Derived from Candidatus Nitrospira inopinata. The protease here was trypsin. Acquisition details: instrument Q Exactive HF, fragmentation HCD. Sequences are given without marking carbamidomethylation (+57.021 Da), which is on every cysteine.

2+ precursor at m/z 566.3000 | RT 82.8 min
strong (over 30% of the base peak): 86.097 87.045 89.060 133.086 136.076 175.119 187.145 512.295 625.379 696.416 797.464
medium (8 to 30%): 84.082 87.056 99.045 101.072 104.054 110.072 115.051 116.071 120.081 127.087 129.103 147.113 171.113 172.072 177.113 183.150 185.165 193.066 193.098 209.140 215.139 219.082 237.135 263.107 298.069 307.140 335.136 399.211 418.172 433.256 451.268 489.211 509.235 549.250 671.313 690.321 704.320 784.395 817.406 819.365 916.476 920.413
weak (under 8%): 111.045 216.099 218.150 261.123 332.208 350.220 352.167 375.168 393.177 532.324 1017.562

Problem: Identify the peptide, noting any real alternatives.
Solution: (carb)-AGYTAIISHR, strong, 85%; none of these, very weak, 15%

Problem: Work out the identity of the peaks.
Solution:
m/z 86.097: imm. L/I
m/z 87.056: a(1)
m/z 110.072: imm. H
m/z 115.051: b(1)
m/z 136.076: imm. Y
m/z 172.072: b(2)
m/z 175.119: y(1)
m/z 307.140: a(3)
m/z 335.136: b(3)
m/z 393.177: internal GYTA
m/z 399.211: y(3)
m/z 418.172: b(4)-18
m/z 451.268: internal IISH
m/z 489.211: b(5)-18
m/z 512.295: y(4)
m/z 625.379: y(5)
m/z 696.416: y(6)
m/z 797.464: y(7)